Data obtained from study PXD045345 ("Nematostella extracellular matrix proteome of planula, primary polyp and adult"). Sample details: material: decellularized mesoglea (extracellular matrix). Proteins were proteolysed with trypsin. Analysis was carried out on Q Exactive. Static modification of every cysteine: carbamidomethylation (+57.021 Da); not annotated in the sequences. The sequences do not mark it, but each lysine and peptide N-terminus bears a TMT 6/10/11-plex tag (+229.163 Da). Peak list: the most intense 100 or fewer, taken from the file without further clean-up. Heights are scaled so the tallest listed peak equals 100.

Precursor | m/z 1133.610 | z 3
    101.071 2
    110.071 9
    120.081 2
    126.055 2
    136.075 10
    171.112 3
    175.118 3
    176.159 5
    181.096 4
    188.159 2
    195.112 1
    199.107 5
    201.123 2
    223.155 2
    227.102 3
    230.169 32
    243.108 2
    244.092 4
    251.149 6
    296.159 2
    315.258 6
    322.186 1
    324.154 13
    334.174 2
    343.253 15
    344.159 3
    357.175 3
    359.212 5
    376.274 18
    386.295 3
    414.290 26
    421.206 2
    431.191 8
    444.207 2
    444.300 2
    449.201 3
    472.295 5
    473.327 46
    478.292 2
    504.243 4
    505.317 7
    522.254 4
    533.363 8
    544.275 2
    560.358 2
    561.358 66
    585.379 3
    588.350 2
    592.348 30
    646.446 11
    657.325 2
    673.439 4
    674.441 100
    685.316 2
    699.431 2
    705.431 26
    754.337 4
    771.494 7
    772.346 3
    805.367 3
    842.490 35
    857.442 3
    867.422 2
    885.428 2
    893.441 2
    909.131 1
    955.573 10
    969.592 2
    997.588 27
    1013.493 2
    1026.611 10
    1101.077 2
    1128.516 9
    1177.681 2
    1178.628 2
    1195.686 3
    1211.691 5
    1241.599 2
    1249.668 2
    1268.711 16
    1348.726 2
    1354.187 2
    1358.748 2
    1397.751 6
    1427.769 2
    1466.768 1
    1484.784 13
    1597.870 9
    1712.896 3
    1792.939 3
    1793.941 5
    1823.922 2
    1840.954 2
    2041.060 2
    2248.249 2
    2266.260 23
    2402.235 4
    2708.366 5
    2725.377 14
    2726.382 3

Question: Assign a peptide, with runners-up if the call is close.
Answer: LAFLPPEPTYSLQDLSEGGQALHLSEK
Match confidence: high, 99%

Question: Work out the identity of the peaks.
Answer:
674.441	b4
561.358	b3
842.490	y5
230.169	intact tag
592.348	y3
997.588	b7
414.290	b2
705.431	y4
376.274	y1
1268.711	y10
343.253	b1
2725.377	y23
324.154	PPE internal
1484.784	y12
646.446	a4
136.075	imm. Y
1026.611	y7
955.573	y6
1597.870	y13
110.071	imm. H
533.363	a3
505.317	y2
771.494	b5
251.149	LH internal
315.258	a1
1397.751	y11
199.107	PT internal
1211.691	y9
2708.366	y23-NH3
2402.235	y20
181.096	PT-H2O internal
244.092	QD internal
522.254	PPEPT internal
2726.382	y23 M+1
171.112	PT-CO internal
357.175	LQD internal
1712.896	y14
1195.686	b9
386.295	a2
227.102	PE internal
449.201	PTYS internal
685.316	PPEPTY internal
444.207	SLQD internal
2041.060	y17
101.071	imm. Q
1823.922	y15-NH3
1358.748	b10
223.155	LH-CO internal
201.123	SL internal
969.592	a7
1354.187	y23-H2O++
120.081	imm. F
1840.954	y15
478.292	y6++
421.206	PPEP internal
1427.769	b11-H2O
1177.681	b9-H2O
243.108	GGQ internal
1466.768	y12-H2O
322.186	ALH internal
195.112	PP internal

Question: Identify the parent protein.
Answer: palmitoyl-protein hydrolase (NEMVEDRAFT_v1g181382, A7RS48), residues 26 to 52.

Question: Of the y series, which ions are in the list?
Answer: y1, y2, y3, y4, y5, y6, y7, y9, y10, y11, y12, y13, y14, y15, y17, y20 and y23.

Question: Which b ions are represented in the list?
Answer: b1, b2, b3, b4, b5, b7, b9 and b10.